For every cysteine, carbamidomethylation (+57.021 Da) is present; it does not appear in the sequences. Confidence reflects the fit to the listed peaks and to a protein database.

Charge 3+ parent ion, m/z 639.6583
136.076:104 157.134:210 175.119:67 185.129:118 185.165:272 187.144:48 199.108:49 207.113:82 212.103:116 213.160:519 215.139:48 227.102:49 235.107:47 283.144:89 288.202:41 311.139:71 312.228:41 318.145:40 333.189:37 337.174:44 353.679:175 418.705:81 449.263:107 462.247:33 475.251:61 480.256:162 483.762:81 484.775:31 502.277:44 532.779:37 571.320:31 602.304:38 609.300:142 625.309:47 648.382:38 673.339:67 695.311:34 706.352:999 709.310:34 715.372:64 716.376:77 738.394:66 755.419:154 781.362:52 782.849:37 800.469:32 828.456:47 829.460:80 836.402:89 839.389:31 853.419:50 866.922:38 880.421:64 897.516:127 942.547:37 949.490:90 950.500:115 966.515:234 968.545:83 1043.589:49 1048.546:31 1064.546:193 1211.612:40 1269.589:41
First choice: ALVNLHSTNNFPEFTGR
Assignment confidence: confident, 99%
PTMs: none
Molecular formula: C85H129N25O26
Theoretical neutral mass: 1915.9541 Da
Error: -0.5 ppm
Bonds covered: 9 of 16
Assignments: 157.13: a2; 175.12: y1; 185.13: b2; 185.17: internal LV-CO; 199.11: internal PE-CO; 213.16: internal LV; 227.10: internal PE; 333.19: y3; 353.68: y6²⁺; 462.25: y4-H2O; 480.26: y4; 532.78: b10²⁺; 609.30: y5; 648.38: b6; 695.31: y12-NH3²⁺; 706.35: y6; 853.42: y7; 866.92: y15²⁺; 950.50: b9; 1064.55: b10; 1211.61: b11; 1269.59: y11

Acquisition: Organism: Methylocystis hydrogenophila. The enzyme used for digestion was trypsin. Spectrometer: Q Exactive.